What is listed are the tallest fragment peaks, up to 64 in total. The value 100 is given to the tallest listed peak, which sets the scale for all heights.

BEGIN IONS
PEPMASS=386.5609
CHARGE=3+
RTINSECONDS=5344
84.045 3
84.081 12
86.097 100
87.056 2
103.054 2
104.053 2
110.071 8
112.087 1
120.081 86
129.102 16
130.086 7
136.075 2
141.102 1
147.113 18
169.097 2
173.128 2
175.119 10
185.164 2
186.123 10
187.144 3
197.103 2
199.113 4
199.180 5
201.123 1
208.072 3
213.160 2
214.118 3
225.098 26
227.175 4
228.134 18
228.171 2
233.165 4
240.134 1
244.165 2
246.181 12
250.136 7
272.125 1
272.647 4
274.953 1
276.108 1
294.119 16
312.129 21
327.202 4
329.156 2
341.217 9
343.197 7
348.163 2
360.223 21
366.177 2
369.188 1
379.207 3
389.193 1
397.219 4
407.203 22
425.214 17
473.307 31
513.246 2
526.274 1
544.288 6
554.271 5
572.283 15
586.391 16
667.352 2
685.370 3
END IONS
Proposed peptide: SHSIFLINVK (confident)
Modifications: none
Elemental formula: C54H88N14O14
Theoretical neutral mass: 1156.6604 Da
Precursor error: +0.4 ppm
Share of listed intensity explained: 88%
Observed mass: 1156.661 Da
Stretches of unproven order: S1-H2
Peak identities: imm K-17 at 84.081, imm L/I at 86.097, imm N at 87.056, imm H at 110.071, imm F at 120.081, y1-18 at 129.102, y1-17 at 130.086, y1 at 147.113, internal SI-28 at 173.128, internal NV-28 at 186.123, a2 at 197.103, internal LI-28 at 199.180, internal SI at 201.123, internal NV at 214.118, b2 at 225.098, internal LI at 227.175, internal IN at 228.134, y2-18 at 228.171, y2 at 246.181, b3-18 at 294.119, b3 at 312.129, internal INV at 327.202, internal LIN at 341.217, y3-17 at 343.197, y3 at 360.223, a4 at 397.219, b4-18 at 407.203, b4 at 425.214, y4 at 473.307, a5 at 544.288, b5-18 at 554.271, b5 at 572.283, y5 at 586.391, b6-18 at 667.352, b6 at 685.370

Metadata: Organisms in this study: Homo sapiens and Mus musculus. The sample was digested using trypsin. The peptides were measured on Q Exactive.